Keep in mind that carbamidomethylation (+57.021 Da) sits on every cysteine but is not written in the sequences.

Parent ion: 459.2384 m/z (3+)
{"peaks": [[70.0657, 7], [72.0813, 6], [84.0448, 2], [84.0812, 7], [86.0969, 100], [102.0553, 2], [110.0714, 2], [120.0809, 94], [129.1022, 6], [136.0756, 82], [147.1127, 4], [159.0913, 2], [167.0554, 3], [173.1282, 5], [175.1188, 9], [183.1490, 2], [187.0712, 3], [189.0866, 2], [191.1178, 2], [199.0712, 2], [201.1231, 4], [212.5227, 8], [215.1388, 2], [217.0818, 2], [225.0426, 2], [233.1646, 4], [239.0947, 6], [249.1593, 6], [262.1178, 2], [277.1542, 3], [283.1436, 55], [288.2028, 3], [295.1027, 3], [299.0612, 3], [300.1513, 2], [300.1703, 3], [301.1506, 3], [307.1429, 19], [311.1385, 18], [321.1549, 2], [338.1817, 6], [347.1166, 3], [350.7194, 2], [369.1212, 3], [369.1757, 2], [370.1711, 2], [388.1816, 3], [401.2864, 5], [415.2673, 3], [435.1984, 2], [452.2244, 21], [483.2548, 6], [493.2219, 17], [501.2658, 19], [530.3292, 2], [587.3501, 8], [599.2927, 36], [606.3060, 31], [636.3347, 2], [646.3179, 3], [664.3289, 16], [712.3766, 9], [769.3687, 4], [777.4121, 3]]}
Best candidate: KGDSLYLFNYR
ID confidence: very strong, 99%
Molecular formula: C64H94N16O18
From protein: 2,3-bisphosphoglycerate-independent phosphoglycerate mutase (CNAG_06900, J9VL33)
Peaks accounted for:
84.0812  imm. K-NH3
86.0969  imm. L/I
120.0809  imm. F
136.0756  imm. Y
173.1282  int(SL-CO)
175.1188  y1
201.1231  int(SL)
249.1593  int(LY-CO)
262.1178  int(FN)
277.1542  int(LY)
300.1513  y4++
301.1506  b3
321.1549  y2-NH3
338.1817  y2
370.1711  b4-H2O
388.1816  b4
435.1984  y3-NH3
452.2244  y3
483.2548  b5-H2O
501.2658  b5
599.2927  y4
636.3347  a6
646.3179  b6-H2O
664.3289  b6
712.3766  y5
777.4121  b7

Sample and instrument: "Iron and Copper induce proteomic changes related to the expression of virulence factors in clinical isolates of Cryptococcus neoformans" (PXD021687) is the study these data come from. Species of origin: Cryptococcus neoformans VNI. Recorded for this sample: strain: clinical isolate 2807 (VNI); material: cytoplasmic protein extract of yeast cells; medium: minimal medium. Peptides were generated by digestion with trypsin. Analysis was carried out on Q Exactive HF.